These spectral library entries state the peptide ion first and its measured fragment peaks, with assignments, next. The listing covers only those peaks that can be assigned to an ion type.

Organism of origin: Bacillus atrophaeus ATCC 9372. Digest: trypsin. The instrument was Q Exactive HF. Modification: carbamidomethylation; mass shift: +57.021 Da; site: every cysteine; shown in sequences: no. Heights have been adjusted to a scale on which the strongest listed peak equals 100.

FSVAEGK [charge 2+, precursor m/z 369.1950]
- 60.0452 | 3 "imm(S)"
- 72.0812 | 13 "imm(V)"
- 84.0813 | 13 "imm(K-NH3)"
- 120.0807 | 100 "imm(F)"
- 129.1021 | 13 "y1-H2O"
- 143.1174 | 3 "internal VA-CO"
- 147.1127 | 6 "y1"
- 171.1129 | 3 "internal VA"
- 186.1241 | 3 "y2-H2O"
- 187.1074 | 4 "y2-NH3"
- 204.1347 | 19 "y2"
- 207.1123 | 17 "a2"
- 235.1083 | 9 "b2"
- 315.1650 | 6 "y3-H2O"
- 333.1760 | 5 "y3"
- 404.2139 | 15 "y4"
- 503.2807 | 11 "y5"
- 590.3119 | 11 "y6"
P(correct): 99%

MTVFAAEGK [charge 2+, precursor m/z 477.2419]
- 72.0813 | 61 "imm(V)"
- 74.0605 | 16 "imm(T)"
- 84.0446 | 20 "imm(E-H2O)"
- 84.0812 | 41 "imm(K-NH3)"
- 102.0552 | 11 "imm(E)"
- 104.0531 | 100 "imm(M)"
- 120.0808 | 57 "imm(F)"
- 129.1021 | 47 "y1-H2O"
- 130.0863 | 17 "y1-NH3"
- 147.1124 | 36 "y1"
- 173.1281 | 21 "internal TV-CO"
- 186.1235 | 8 "y2-H2O"
- 201.1226 | 12 "internal TV"
- 204.1339 | 50 "y2"
- 205.1003 | 78 "a2"
- 215.0847 | 72 "b2-H2O"
- 219.1124 | 7 "internal FA"
- 219.1488 | 15 "internal VF-CO"
- 233.0951 | 47 "b2"
- 247.1423 | 10 "internal VF"
- 314.1523 | 33 "b3-H2O"
- 315.1637 | 21 "y3-H2O"
- 318.1812 | 12 "internal VFA"
- 332.1623 | 8 "b3"
- 333.1761 | 24 "y3"
- 389.2150 | 9 "internal VFAA"
- 404.2136 | 37 "y4"
- 419.1899 | 12 "internal FAAE"
- 475.2504 | 60 "y5"
- 622.3192 | 92 "y6"
- 721.3845 | 59 "y7"
- 822.4418 | 23 "y8"
P(correct): 99%

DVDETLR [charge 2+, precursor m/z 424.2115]
- 72.0813 | 20 "imm(V)"
- 86.0967 | 3 "imm(L/I)"
- 88.0395 | 3 "a1"
- 175.1185 | 9 "y1"
- 187.1073 | 100 "a2"
- 197.0922 | 1 "b2-H2O"
- 215.1023 | 12 "b2"
- 215.1382 | 1 "internal TL"
- 217.0818 | 2 "internal DE-CO"
- 245.0762 | 3 "internal DE"
- 271.1752 | 2 "y2-NH3"
- 288.2031 | 2 "y2"
- 328.1119 | 2 "internal DET-H2O"
- 330.1283 | 1 "b3"
- 344.1431 | 2 "internal VDE"
- 346.1238 | 2 "internal DET"
- 389.2495 | 9 "y3"
- 500.2838 | 3 "y4-H2O"
- 518.2919 | 11 "y4"
- 615.3090 | 2 "y5-H2O"
- 633.3190 | 37 "y5"
P(correct): 99%

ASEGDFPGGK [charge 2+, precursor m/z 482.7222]
- 70.0657 | 11 "imm(P)"
- 84.0451 | 6 "imm(E-H2O)"
- 84.0813 | 20 "imm(K-NH3)"
- 88.0395 | 4 "imm(D)"
- 102.0551 | 27 "imm(E)"
- 120.0807 | 28 "imm(F)"
- 129.1019 | 19 "y1-H2O"
- 131.0815 | 34 "a2"
- 141.0654 | 16 "b2-H2O"
- 147.1127 | 7 "y1"
- 159.0760 | 32 "b2"
- 189.0858 | 22 "internal SE-CO"
- 199.0705 | 7 "internal SE-H2O"
- 204.1345 | 9 "y2"
- 217.0817 | 15 "internal SE"
- 261.1558 | 14 "y3"
- 270.1052 | 7 "b3-H2O"
- 358.2082 | 100 "y4"
- 505.2775 | 30 "y5"
- 620.2985 | 7 "y6"
- 677.3253 | 49 "y7"
- 806.3612 | 13 "y8"
P(correct): 99%

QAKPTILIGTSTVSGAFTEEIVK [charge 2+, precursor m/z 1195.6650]
- 172.1084 | 8 "a2"
- 182.0916 | 9 "b2-H2O"
- 200.1034 | 10 "b2"
- 246.1796 | 7 "y2"
- 294.1790 | 5 "internal PTI-H2O"
- 310.1869 | 18 "b3-H2O"
- 311.1707 | 7 "b3-NH3"
- 312.1910 | 7 "internal PTI"
- 328.1977 | 7 "b3"
- 359.2647 | 7 "y3"
- 425.2744 | 18 "internal PTIL"
- 488.3087 | 7 "y4"
- 538.3599 | 10 "internal PTILI"
- 617.3520 | 5 "y5"
- 621.3654 | 5 "b6-H2O"
- 622.3545 | 12 "b6-NH3"
- 639.3806 | 12 "b6"
- 718.3962 | 9 "y6"
- 734.4510 | 8 "b7-H2O"
- 735.4464 | 9 "b7-NH3"
- 752.4667 | 12 "b7"
- 847.5431 | 7 "b8-H2O"
- 848.5264 | 15 "b8-NH3"
- 865.5596 | 7 "b8"
- 993.5164 | 12 "y9"
- 1007.5325 | 8 "b20-H2O^2"
- 1016.5214 | 5 "b20^2"
- 1032.0516 | 4 "y20^2"
- 1080.5580 | 19 "y10"
- 1096.1038 | 14 "y21^2"
- 1179.6094 | 8 "y11"
- 1186.6785 | 38 "prec-H2O^2"
- 1187.1576 | 100 "prec-NH3^2"
- 1292.7494 | 5 "b13-H2O"
- 1367.6917 | 14 "y13"
- 1468.7382 | 11 "y14"
- 1525.7719 | 76 "y15"
- 1638.8438 | 36 "y16"
- 1751.9537 | 33 "y17"
- 2063.1362 | 46 "y20"
P(correct): 99%